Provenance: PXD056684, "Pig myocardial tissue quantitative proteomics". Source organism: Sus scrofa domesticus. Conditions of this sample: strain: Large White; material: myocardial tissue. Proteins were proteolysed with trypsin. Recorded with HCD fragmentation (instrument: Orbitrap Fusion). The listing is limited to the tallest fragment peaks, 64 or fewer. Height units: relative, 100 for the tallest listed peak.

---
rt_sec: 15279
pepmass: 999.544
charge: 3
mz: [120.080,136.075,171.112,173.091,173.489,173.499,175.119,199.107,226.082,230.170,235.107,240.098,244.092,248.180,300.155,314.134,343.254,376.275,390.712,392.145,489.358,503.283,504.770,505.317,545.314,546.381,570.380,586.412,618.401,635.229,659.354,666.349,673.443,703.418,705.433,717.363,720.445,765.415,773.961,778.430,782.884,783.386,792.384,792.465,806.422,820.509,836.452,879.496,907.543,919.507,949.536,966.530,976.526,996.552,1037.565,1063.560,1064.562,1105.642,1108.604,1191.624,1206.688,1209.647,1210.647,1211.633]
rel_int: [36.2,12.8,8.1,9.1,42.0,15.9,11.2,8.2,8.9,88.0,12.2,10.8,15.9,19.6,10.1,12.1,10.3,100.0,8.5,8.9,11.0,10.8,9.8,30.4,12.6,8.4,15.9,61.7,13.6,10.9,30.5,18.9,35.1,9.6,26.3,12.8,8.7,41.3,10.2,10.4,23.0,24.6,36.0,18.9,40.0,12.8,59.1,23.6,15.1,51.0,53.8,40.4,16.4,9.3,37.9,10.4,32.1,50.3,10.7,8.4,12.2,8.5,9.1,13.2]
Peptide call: [+229.1629]-ESVNFLGSQQNMLLTPTSFSPLK[+229.1629] 99%
PTMs: a TMT 6/10/11-plex tag on the N-terminus and a TMT 6/10/11-plex tag on K23
Calculated mass: 2995.6094 Da
Order not shown by the fragments: E1-V3, Q10-L14, P16-T17
Annotated peaks:
ion	m/z
y1	376.275
y2	489.358
y3	586.412
y4	673.443
y5	820.509
y6	907.543
y8	1105.642
y9	1206.688
b3	545.314
b4	659.354
b5	806.422
b6	919.507
b7	976.526
b8	1063.560
b9	1191.624
a5	778.430
TPT internal	300.155
imm. F	120.080
cleaved tag	230.170